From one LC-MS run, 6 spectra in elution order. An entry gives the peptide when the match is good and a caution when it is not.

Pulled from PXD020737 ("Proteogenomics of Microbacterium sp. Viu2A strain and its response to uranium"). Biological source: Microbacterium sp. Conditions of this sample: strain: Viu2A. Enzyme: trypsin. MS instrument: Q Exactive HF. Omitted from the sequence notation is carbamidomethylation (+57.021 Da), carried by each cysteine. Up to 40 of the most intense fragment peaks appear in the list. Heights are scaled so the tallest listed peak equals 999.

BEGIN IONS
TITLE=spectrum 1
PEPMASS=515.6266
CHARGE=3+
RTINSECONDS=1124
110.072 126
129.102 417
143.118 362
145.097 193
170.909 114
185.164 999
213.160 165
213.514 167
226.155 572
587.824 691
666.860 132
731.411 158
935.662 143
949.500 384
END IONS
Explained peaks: 949.500 y8 | 587.824 y10++ | 666.860 y12++ | 213.160 b2 | 185.164 a2 | 226.155 int. PK
What it could be:
1) LVSAPKTESVKTER (60%)

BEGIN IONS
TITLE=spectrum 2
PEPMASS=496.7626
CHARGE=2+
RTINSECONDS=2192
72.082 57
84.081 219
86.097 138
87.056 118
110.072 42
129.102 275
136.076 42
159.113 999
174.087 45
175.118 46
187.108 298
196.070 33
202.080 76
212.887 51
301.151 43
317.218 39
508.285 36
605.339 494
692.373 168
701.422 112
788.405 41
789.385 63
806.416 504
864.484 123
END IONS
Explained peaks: 175.118 y1 | 508.285 y4 | 605.339 y5 | 692.373 y6 | 806.416 y7 | 187.108 b2 | 301.151 b3 | 788.405 y7-H2O | 789.385 y7-NH3 | 159.113 a2 | 174.087 int. NS-CO | 202.080 int. NS | 72.082 Imm-V | 86.097 Imm-L/I | 87.056 Imm-N | 136.076 Imm-Y
What it could be:
1) SVNSPYLGR (99%)
Chemical formula: C43H69N13O14
Residues the ladder does not order: S1-V2, Y6-G8

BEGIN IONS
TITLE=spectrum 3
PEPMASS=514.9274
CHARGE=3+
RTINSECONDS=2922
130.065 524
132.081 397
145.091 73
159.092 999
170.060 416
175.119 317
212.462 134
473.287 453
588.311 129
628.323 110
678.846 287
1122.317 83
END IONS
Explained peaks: 175.119 y1 | 473.287 y4 | 588.311 y5 | 628.323 y11++ | 678.846 y12++ | 159.092 Imm-W
What it could be:
1) WTGERPDLDAVQR (90%)
Chemical formula: C66H103N21O22
Residues the ladder does not order: G3-L8, A10-Q12

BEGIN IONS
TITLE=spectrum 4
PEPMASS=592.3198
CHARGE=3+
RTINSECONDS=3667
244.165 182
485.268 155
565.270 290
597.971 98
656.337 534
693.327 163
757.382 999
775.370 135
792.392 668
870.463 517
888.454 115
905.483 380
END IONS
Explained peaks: 244.165 y2 | 485.268 y5 | 656.337 y7 | 757.382 y8 | 870.463 y9 | 565.270 b5 | 693.327 b7 | 792.392 b8 | 905.483 b9 | 775.370 b8-NH3 | 888.454 b9-NH3
What it could be:
1) QDAHIGAVLLTGNGPSPK (90%)
Chemical formula: C77H127N23O25
Residues the ladder does not order: Q1-I5, G6-A7, G12-N13, G14-S16, P17-K18

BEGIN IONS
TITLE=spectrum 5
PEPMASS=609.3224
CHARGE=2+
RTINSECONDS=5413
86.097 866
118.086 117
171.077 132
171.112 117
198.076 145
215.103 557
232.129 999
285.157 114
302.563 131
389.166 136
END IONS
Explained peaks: 118.086 y1 | 232.129 y2 | 389.166 b4 | 215.103 y2-NH3 | 171.077 b2-H2O | 171.112 int. LG | 285.157 int. GIN | 86.097 Imm-L/I
What it could be:
1) STEATAAALGINV (90%)
Chemical formula: C51H88N14O20
Residues the ladder does not order: S1-A4, T5-I11

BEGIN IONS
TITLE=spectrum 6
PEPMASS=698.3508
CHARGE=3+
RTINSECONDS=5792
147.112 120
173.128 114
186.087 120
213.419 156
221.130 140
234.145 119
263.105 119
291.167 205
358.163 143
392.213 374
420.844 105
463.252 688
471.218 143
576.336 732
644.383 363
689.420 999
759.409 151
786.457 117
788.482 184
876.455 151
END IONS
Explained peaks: 147.112 y1 | 234.145 y2 | 291.167 y3 | 392.213 y4 | 463.252 y5 | 576.336 y6 | 689.420 y7 | 788.482 y8 | 471.218 b5 | 186.087 int. GQ | 263.105 int. FD | 358.163 int. VEE
What it could be:
1) ADGQVEEVTFDNVIIATGSK (90%)
Chemical formula: C90H145N23O34
Residues the ladder does not order: A1-V5, E6-N12